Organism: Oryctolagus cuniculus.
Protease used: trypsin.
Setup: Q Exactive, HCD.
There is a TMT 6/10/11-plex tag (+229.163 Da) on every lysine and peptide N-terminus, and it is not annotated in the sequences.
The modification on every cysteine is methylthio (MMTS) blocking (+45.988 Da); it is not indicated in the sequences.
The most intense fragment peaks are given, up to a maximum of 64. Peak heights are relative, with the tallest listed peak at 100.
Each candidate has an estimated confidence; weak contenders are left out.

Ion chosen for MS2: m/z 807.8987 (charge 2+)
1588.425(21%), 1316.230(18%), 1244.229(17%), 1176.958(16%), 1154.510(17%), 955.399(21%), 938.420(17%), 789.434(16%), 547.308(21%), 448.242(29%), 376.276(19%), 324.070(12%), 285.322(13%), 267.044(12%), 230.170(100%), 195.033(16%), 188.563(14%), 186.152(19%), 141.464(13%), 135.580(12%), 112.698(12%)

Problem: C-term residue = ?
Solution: The residue is lysine (K).

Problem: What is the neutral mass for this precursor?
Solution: 1613.783 Da, the result of (m/z minus 1.00728) times 2.

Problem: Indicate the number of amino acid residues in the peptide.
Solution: 10 residues in total.

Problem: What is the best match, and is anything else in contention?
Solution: MSVIEEGDCK (98%)

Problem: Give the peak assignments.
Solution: 376.276: y1 | 955.399: y6 | 448.242: b2 | 547.308: b3 | 789.434: b5 | 230.170: whole tag

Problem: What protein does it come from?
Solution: Alpha-1,4 glucan phosphorylase (PYGB, G1SIB9), residues 417 to 426.

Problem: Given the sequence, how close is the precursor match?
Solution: By calculation the m/z is 807.9007, which means an error of -2.5 ppm.